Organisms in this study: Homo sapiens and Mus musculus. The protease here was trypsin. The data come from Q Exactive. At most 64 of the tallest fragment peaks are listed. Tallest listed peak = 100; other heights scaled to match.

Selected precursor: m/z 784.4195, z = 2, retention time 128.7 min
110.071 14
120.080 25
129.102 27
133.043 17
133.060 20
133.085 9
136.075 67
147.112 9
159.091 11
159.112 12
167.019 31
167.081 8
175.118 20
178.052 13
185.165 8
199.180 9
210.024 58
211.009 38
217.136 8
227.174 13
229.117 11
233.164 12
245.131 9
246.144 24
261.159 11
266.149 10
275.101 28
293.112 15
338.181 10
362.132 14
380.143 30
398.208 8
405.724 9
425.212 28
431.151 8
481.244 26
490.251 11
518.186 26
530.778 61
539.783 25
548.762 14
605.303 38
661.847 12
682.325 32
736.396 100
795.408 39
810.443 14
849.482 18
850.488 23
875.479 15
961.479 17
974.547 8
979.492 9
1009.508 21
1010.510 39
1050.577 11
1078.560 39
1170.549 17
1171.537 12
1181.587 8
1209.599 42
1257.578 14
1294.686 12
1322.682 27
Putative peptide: GRPNAADLPSVMLLN
Certainty: confident, 99%
PTMs: none | Formula: C67H114N20O21S | Error: +3.6 ppm | Explained intensity: 33% | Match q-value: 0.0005 | Source protein: Clustered mitochondria protein homolog (Cluh, A0A0R4J140) | Residues: 28-42 | Protein's organism: Mus musculus | Cleavage: one end was not made by the enzyme | Order not fixed by the main ion series: G1-D7, P9-S10
Fragment annotation: 133.060: y1; 246.144: y2; 682.325: b7; 795.408: b8; 398.208: b8++; 979.492: b10; 490.251: b10++; 1078.560: b11; 539.783: b11++; 1209.599: b12; 605.303: b12++; 1322.682: b13; 661.847: b13++; 229.117: y2-NH3; 961.479: b10-H2O; 481.244: b10-H2O++; 530.778: b11-H2O++; 1294.686: a13